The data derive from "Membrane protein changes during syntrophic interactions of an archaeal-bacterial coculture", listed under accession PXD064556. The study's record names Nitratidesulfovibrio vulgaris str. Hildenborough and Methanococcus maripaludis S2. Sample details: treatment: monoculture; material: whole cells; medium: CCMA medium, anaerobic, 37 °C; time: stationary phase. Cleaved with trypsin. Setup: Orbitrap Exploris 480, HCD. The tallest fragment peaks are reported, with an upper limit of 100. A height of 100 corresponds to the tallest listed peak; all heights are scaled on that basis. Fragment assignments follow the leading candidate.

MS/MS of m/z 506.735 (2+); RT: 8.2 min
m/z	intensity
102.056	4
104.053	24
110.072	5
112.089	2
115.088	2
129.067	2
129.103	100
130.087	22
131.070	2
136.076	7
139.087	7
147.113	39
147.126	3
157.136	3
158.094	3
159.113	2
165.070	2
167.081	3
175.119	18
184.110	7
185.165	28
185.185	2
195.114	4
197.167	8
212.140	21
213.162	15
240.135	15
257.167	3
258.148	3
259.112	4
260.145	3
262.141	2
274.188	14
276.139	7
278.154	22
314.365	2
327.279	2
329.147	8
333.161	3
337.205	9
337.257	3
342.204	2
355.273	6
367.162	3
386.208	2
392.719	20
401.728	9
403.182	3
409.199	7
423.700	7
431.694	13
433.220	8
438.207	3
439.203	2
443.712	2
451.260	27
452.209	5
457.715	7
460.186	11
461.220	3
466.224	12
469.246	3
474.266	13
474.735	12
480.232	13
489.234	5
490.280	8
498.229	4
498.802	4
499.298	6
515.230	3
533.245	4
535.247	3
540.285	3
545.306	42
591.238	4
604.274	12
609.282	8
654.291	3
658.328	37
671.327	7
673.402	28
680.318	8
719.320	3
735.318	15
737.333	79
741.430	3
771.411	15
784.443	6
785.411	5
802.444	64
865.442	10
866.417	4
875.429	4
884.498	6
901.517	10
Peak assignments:
147.113,y1 +K
278.154,y2 +M
409.199,y3 +M
480.232,y4 +A
609.282,y5 +E
680.318,y6 +A
737.333,y7 +G
865.442,y8 +K
433.220,y8²⁺
276.139,b2 +M[Oxidation]K
333.161,b3 +G
533.245,b5 +AE
604.274,b6 +A
735.318,b7 +M
129.103,y1-H2O
130.087,y1-NH3
260.145,y2-H2O
719.320,y7-H2O
212.140,b2-CH4SO
259.112,b2-NH3
469.246,b5-CH4SO
515.230,b5-H2O
540.285,b6-CH4SO
671.327,b7-CH4SO
474.735,prec-CH4SO²⁺
498.229,prec-NH3²⁺
329.147,internal-GAEA
386.208,internal-KGAE
102.056,E immonium
104.053,M immonium
Putative IDs:
1) M[Oxidation]KGAEAMMK: high
Elemental formula: C40H73N11O13S3; Calculated monoisotopic mass: 1011.4551 Da; Organism: Methanococcus maripaludis; Order not shown by the fragments: none